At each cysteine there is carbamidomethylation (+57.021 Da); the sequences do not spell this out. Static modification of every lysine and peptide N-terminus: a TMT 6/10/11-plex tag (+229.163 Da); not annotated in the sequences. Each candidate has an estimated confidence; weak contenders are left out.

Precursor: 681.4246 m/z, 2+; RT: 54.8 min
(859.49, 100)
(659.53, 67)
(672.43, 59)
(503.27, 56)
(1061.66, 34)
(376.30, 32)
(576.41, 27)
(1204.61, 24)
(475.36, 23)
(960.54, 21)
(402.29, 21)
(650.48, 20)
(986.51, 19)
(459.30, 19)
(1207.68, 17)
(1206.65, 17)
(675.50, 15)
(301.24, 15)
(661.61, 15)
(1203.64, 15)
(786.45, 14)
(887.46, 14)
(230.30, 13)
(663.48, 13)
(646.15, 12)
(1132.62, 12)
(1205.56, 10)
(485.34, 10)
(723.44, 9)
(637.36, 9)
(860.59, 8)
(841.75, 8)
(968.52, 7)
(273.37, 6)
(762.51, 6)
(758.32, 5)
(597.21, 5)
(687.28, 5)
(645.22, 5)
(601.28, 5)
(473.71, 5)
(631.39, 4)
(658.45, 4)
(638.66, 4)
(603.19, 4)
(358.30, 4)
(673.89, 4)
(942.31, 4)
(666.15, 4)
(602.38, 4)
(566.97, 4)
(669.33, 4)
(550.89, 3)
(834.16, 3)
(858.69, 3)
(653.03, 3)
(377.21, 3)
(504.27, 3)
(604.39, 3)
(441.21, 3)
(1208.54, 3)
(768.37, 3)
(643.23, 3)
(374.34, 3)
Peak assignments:
ion	m/z
y1+ +K	376.30
y3+ +TV	576.41
y4+ +V	675.50
y5+ +S	762.51
y6+ +P	859.49
y7+ +T	960.54
y8+ +T	1061.66
b1+ +A	301.24
b2+ +T	402.29
b3+ +T	503.27
b5+ +PS	687.28
b6+ +V	786.45
b7+ +T	887.46
b8+ +V	986.51
y1-H2O+	358.30
y4-NH3+	658.45
b3-H2O+	485.34
b5-H2O+	669.33
b6-H2O+	768.37
b8-H2O+	968.52
a1+	273.37
a2+	374.34
y2+ or a3+	475.36
precursor-H2O++	672.43
y1+ isotope	377.21
b3+ isotope	504.27
y6+ isotope	860.59
Interpretation: ATTPSVTVK - firm
Modifications: only the fixed ones; Chemical formula: C55[13C]8H110N12[15N]2O18; Share of listed intensity explained: 59%; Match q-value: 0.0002; Taxon: Mus musculus; Neutral mass: 1360.835 Da; Residues the ladder does not order: none

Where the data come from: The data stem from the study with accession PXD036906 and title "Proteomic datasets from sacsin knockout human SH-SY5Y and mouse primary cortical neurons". The sample derives from Mus musculus. The proteins had been digested by trypsin. Fragmentation = CID. Fragments were measured at unit resolution, so match them within 0.5 m/z.